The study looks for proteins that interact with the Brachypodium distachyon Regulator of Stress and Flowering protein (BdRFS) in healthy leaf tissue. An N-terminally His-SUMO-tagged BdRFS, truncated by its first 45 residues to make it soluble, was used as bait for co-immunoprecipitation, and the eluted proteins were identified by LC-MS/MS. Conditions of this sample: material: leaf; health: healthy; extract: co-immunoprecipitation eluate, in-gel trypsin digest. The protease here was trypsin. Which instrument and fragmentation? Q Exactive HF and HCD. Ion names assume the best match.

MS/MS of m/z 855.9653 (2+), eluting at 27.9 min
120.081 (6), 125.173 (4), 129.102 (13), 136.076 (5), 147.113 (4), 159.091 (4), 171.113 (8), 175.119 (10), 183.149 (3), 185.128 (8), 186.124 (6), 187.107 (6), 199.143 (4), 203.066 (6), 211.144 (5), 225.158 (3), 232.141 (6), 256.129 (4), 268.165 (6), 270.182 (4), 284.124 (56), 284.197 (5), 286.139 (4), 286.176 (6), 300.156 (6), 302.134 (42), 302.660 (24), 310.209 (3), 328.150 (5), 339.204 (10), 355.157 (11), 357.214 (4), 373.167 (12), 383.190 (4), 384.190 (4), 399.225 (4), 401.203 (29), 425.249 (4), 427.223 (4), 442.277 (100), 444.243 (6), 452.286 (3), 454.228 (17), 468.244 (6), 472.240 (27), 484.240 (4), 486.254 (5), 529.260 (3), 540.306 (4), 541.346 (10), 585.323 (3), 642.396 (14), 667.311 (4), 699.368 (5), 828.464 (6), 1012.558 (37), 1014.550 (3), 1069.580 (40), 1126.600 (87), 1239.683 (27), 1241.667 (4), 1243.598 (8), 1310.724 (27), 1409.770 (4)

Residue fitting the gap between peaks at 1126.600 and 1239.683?
The gap comes to 113.083. The residue that fits is leucine or isoleucine (L/I), residue mass 113.084.

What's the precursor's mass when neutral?
1709.916 Da = 2 × (m/z − 1.00728).

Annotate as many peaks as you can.
y1 = 175.119 | y2 = 232.141 | y4 = 442.277 | y5 = 541.346 | y6 = 642.396 | y9 = 1012.558 | y10 = 1069.580 | y11 = 1126.600 | y12 = 1239.683 | y13 = 1310.724 | b2 = 203.066 | b3 = 302.134 | b4 = 401.203 | b5 = 472.240 | b6 = 585.323 | b8 = 699.368 | y4-NH3 = 425.249 | b3-H2O = 284.124 | b4-H2O = 383.190 | b5-H2O = 454.228 | a5 = 444.243 | int(VA) = 171.113 | int(PL-CO) = 183.149 | int(AL) = 185.128 | int(SV) = 187.107 | int(VV) = 199.143 | int(PL) = 211.144 | int(PLG) = 268.165 | int(VVA) = 270.182 | int(VAL) = 284.197 | int(SVV) = 286.176 | int(SVVA) = 357.214 | Imm-W = 159.091

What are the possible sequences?
DSVVALGGPSWTVPLGR, probability 99%

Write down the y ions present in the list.
y1, y2, y4, y5, y6, y9, y10, y11, y12 and y13.